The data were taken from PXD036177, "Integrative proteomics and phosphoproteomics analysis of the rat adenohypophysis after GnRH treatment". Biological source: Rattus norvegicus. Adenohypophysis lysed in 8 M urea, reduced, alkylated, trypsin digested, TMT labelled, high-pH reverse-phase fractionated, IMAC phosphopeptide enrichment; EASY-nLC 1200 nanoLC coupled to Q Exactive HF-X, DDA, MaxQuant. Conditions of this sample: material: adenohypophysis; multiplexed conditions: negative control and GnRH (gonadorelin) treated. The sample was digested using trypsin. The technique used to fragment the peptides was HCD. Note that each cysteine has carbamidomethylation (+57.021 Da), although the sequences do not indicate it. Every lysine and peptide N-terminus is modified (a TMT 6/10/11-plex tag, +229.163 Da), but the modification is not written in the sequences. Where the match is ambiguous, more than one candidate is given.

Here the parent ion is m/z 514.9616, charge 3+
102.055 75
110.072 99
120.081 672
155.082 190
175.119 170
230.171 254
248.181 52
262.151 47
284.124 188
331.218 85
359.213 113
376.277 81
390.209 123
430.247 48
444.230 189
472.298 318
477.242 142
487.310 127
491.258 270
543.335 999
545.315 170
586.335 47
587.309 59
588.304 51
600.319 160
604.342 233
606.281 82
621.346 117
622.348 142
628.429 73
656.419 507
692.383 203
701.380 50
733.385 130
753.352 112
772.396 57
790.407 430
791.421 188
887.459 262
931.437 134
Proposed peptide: ELALPGELTQSR
Match probability: 0.99
Competing matches: none
Modifications: only the fixed ones; Chemical formula: C64[13C]4H116N17[15N]O22; Theoretical neutral mass: 1541.8616 Da; Precursor mass error: +0.9 ppm; Explained intensity: 63%; Observed mass: 1541.863 Da; Residues the ladder does not order: none
What each peak is:
ion	m/z
imm(E)	102.055
internal PG	155.082
y1	175.119
intact tag	230.171
y2	262.151
internal PGE	284.124
a1	331.218
b1	359.213
y3	390.209
y8++	444.230
b2	472.298
y4	491.258
b3	543.335
y5-H2O	586.335
y5	604.342
b4	656.419
y6	733.385
y7-H2O	772.396
y7	790.407
y8	887.459